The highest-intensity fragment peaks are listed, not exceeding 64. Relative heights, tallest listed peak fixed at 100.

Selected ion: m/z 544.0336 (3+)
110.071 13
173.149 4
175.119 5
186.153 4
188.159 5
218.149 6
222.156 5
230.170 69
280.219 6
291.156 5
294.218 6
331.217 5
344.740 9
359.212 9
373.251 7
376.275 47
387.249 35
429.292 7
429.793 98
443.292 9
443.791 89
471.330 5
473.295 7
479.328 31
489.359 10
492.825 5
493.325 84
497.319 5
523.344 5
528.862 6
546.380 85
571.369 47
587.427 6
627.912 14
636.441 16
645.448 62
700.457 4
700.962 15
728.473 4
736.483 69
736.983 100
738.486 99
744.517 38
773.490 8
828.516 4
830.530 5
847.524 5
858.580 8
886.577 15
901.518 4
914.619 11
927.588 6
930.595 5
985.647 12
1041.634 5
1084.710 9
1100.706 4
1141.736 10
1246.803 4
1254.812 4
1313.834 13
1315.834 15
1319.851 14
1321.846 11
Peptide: [TMT6plex]-EK[TMT6plex]GIVVGIK[TMT6plex]
Posterior probability: 99%
Formula: C67[13C]12H139N14[15N]3O18 | Precursor mass error: -0.5 ppm | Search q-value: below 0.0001 | Source protein: Fructose-bisphosphate aldolase B (Aldob, Q91Y97) | Neutral mass: 1629.079 Da
Annotated peaks:
intact tag	230.17
a1+	331.22
b1+	359.21
y1+	376.28
b3++	387.25
b4++	443.79
y2+	489.36
b5++	493.33
y3+	546.38
b7++	571.37
b8++	627.91
y8++	636.44
y4+	645.45
y5+	744.52
b3+	773.49
a4+	858.58
b4+	886.58
y7+	914.62
b5+	985.65
b6+	1084.71
b7+	1141.74
b8+	1254.81

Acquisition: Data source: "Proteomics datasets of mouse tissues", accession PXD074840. Organism of origin: Mus musculus. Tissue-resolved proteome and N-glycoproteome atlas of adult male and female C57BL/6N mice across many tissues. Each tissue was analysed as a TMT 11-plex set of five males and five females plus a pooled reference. Sample details: strain: C57BL/6N; sex: male and female mixed in TMT set. Digestion was done with trypsin. Instrument: Orbitrap Exploris 240, HCD.